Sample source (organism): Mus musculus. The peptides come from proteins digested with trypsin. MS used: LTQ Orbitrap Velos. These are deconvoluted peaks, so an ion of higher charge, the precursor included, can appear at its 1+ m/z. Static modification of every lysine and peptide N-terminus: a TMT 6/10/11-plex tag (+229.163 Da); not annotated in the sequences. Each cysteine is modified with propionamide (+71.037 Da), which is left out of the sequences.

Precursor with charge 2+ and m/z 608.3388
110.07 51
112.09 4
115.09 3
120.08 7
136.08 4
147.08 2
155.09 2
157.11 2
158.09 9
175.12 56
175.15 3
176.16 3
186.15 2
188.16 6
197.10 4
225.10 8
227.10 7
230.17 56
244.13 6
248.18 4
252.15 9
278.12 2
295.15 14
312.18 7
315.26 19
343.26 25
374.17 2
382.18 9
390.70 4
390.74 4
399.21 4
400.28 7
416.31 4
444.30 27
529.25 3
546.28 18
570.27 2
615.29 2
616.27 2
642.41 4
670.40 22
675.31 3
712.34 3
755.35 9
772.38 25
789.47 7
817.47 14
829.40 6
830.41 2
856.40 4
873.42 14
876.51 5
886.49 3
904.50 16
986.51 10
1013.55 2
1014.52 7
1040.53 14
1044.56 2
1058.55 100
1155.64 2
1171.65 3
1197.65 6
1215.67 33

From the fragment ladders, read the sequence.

A precursor at m/z 608.3388 with charge 2+ means a neutral mass of 1214.663 Da.

Reading from the C-terminal end, the y series starts at water plus a proton (19.018):
y1 175.12: +156.10 = R
y2 312.18: +137.06 = H
y3 399.21: +87.03 = S
y4 546.28: +147.07 = F
y6 772.38: +226.10 = a gap that fits E + P (order open)
y7 873.42: +101.04 = T
From the last y ion to the whole peptide (MH+): 342.25 = L/I with the terminal +229.16

b ions read from the N-terminal end; the starting point is a proton (1.007):
b1 343.26: +342.25 = L/I with the terminal +229.16
b2 444.30: +101.04 = T
b4 670.40: +226.10 = a gap that fits E + P (order open)
b5 817.47: +147.07 = F
b6 904.50: +87.03 = S
Gap from the last b ion to MH+ - H2O: 293.16 = a gap that fits H + R (order open)

The steps fix LT[226.10]FSHR, where a mass stands for residues that they leave open. Mass does not tell L from I, so L stands for either.

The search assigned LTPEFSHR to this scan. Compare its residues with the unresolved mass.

226.10: PE, 226.095 by calculation
The whole peptide comes to 1214.661 Da, against 1214.663 measured.

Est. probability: 99%
Annotation:
* 175.12 = y1
* 312.18 = y2
* 399.21 = y3
* 546.28 = y4
* 772.38 = y6
* 873.42 = y7
* 343.26 = b1
* 444.30 = b2
* 670.40 = b4
* 817.47 = b5
* 904.50 = b6
* 157.11 = y1-H2O
* 158.09 = y1-NH3
* 295.15 = y2-NH3
* 382.18 = y3-NH3
* 529.25 = y4-NH3
* 755.35 = y6-NH3
* 856.40 = y7-NH3
* 886.49 = b6-H2O
* 315.26 = a1
* 416.31 = a2
* 642.41 = a4
* 789.47 = a5
* 876.51 = a6
* 1215.67 = p
* 197.10 = internal SH-CO
* 225.10 = internal SH
* 227.10 = internal PE
* 110.07 = imm H
* 112.09 = imm R-NH3
* 120.08 = imm F
* 230.17 = intact tag